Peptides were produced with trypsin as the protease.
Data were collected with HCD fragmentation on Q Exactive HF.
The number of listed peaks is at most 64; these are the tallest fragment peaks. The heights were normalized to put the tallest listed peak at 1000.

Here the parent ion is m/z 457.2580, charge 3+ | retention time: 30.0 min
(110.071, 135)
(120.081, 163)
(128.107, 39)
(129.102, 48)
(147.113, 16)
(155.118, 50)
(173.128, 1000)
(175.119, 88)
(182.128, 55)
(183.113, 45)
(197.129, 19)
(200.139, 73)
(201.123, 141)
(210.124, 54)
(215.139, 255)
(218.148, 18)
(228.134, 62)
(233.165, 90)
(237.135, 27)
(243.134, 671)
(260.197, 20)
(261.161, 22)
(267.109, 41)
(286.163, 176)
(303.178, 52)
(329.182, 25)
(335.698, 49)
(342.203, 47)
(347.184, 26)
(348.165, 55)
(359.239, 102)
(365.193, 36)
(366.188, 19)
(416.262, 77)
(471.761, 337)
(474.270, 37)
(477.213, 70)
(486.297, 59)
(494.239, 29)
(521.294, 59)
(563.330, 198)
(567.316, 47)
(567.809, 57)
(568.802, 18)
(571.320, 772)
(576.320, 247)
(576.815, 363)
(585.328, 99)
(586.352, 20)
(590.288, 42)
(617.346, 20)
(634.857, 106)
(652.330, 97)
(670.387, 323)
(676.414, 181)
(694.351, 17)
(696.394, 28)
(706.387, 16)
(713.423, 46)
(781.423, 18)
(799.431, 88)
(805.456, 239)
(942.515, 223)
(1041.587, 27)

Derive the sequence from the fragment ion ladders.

For precursor m/z 457.2580 and charge 3+: neutral mass 1368.752 Da.

With water plus a proton (19.018) as the starting point, the y ladder from the C-terminus reads:
y1 175.119: +156.101 = R
y2 303.178: +128.059 = Q
y3 416.262: +113.084 = L/I
y4 563.330: +147.068 = F
y5 676.414: +113.084 = L/I
y6 805.456: +129.042 = E
y7 942.515: +137.059 = H
y8 1041.587: +99.072 = V
Intact peptide (MH+) less the final y ion: 328.17 = a gap, left open

b fragments, read from the N-terminus, starting with one proton (1.007):
b2 201.123: +200.116 = perhaps L/I + S, or T + V (order unknown)
b3 329.182: +128.059 = Q
b ion 694.351: +365.169 = a gap, left open

Reading, N- to C-terminus: (200.116 Da)QVHELFLQR (unresolved stretches are given as masses). Any L could be I.

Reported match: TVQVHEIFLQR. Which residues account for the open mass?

TV weighs 200.116, for the gap of 200.116.
Total: 1368.751 Da calculated, 1368.752 Da from the precursor.

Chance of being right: 99%
Peak labels:
m/z 175.119: y1
m/z 303.178: y2
m/z 416.262: y3
m/z 563.330: y4
m/z 676.414: y5
m/z 805.456: y6
m/z 942.515: y7
m/z 471.761: y7 2+
m/z 1041.587: y8
m/z 521.294: y8 2+
m/z 585.328: y9 2+
m/z 634.857: y10 2+
m/z 201.123: b2
m/z 329.182: b3
m/z 694.351: b6
m/z 576.320: y9-H2O 2+
m/z 576.815: y9-NH3 2+
m/z 183.113: b2-H2O
m/z 173.128: a2
m/z 200.139: int(VQ-CO)
m/z 215.139: int(EI-CO)
m/z 228.134: int(VQ)
m/z 233.165: int(IF-CO)
m/z 237.135: int(VH)
m/z 243.134: int(EI)
m/z 261.161: int(IF)
m/z 267.109: int(HE)
m/z 365.193: int(QVH)
m/z 494.239: int(QVHE)
m/z 110.071: imm. H
m/z 120.081: imm. F